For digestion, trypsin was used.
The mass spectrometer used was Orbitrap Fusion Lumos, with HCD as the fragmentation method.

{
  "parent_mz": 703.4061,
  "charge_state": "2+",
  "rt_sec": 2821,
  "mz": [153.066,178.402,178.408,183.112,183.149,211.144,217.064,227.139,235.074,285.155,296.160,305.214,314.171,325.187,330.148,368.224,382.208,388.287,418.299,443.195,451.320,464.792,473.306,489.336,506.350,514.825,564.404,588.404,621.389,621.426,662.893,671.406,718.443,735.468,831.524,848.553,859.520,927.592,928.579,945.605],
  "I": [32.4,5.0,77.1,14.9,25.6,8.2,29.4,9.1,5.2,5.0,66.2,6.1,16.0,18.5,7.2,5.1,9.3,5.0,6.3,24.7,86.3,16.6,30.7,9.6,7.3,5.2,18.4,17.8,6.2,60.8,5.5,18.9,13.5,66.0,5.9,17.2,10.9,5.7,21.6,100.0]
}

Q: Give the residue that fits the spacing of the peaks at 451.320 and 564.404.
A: The peaks are 113.084 apart, matching leucine or isoleucine (L/I) with residue mass 113.084.

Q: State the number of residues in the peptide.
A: 10 residues in total.

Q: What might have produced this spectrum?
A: [+42.0106]-ALSM[+15.9949]PLNGLK[+304.2071]
Confidence in the match: 99%

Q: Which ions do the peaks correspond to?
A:
y1+	451.320
y2+	564.404
y3+	621.426
y4+	735.468
y5+	848.553
y6+	945.605
y6++	473.306
b2+	227.139
b3+	314.171
y4-NH3+	718.443
y5-NH3+	831.524
y6-NH3+	928.579
y6-NH3++	464.792
b3-H2O+	296.160
b4-H2O+	443.195
prec-CH4SO++	671.406
PL-CO internal	183.149
PL internal	211.144
SM[+15.9949]-H2O internal	217.064
SM[+15.9949] internal	235.074
LNG internal	285.155
PLN internal	325.187
PLNG internal	382.208
cleaved tag	305.214

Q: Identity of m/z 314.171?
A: For m/z 314.171, the assignment is b3+: the first 3 residues (ALS), charge 1+.